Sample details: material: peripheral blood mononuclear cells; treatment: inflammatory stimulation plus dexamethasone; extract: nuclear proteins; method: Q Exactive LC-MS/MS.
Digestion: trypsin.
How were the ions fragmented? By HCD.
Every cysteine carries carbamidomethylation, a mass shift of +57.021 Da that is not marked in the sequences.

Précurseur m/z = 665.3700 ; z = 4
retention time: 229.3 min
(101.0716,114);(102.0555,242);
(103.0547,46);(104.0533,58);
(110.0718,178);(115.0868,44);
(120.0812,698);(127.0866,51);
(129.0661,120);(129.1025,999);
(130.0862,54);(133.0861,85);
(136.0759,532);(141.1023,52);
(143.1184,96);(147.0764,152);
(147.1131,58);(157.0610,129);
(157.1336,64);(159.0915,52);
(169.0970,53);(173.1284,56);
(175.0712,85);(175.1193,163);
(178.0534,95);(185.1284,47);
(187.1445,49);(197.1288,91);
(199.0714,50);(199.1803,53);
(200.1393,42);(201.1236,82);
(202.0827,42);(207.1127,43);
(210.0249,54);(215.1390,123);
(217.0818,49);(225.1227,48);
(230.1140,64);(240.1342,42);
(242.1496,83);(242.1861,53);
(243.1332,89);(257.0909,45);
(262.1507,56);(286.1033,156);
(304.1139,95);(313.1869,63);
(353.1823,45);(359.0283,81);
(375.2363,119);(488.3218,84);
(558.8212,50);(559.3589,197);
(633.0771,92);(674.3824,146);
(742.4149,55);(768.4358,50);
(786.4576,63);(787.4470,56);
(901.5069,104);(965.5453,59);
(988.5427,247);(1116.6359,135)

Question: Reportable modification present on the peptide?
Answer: No, there is none to report.

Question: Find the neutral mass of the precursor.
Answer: Result 2657.451 Da; calc: (m/z − 1.00728) × 4.

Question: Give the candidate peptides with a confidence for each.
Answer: SSELQAIKTELTQIKSNIDALLSR
P(correct): 0.99

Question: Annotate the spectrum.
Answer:
101.07 → imm. Q
102.06 → imm. E
147.08 → a2
157.06 → b2-H2O
175.07 → b2
175.12 → y1
262.15 → y2
286.10 → b3-H2O
304.11 → b3
313.19 → LQA internal
375.24 → y3
488.32 → y4
558.82 → y10++
559.36 → y5
674.38 → y6
786.46 → y14++
901.51 → y8
965.55 → y17++
988.54 → y9
1116.64 → y10